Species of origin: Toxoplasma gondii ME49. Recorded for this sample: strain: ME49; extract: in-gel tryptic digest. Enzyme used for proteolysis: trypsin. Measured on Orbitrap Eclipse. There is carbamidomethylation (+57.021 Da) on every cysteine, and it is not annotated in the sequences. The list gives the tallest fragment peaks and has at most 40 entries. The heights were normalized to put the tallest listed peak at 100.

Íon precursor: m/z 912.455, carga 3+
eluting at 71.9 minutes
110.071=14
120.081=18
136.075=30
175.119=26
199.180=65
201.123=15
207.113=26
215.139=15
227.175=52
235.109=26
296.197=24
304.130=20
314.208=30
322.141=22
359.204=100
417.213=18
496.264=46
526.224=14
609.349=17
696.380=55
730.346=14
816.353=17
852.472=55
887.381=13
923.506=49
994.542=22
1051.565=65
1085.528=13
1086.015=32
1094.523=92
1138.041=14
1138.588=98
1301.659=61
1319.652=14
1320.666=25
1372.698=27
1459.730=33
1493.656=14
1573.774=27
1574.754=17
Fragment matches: {"110.07": "Imm-H", "120.08": "Imm-F", "136.08": "Imm-Y", "175.12": "y1", "199.18": "a2", "201.12": "int LS", "207.11": "int SF-CO", "227.18": "b2", "235.11": "int SF", "296.20": "b3-H2O", "304.13": "int SFS-H2O", "314.21": "b3", "322.14": "int SFS", "359.20": "y3", "496.26": "y4", "609.35": "y5", "696.38": "y6", "852.47": "y8", "923.51": "y9", "994.54": "y10", "1051.57": "y11", "1085.53": "y24-H2O++", "1086.02": "y24-NH3++", "1094.52": "y24++", "1138.04": "y25++", "1138.59": "y12", "1301.66": "y13", "1372.70": "y14", "1459.73": "y15", "1573.77": "y16"}
What it could be:
- LLSFSPGSSGSAANSAYSGAAGVSLHPSR (99%)
Formula: C117H183N35O41 | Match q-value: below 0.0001 | Protein's organism: Toxoplasma gondii | Measured neutral mass: 2734.343 Da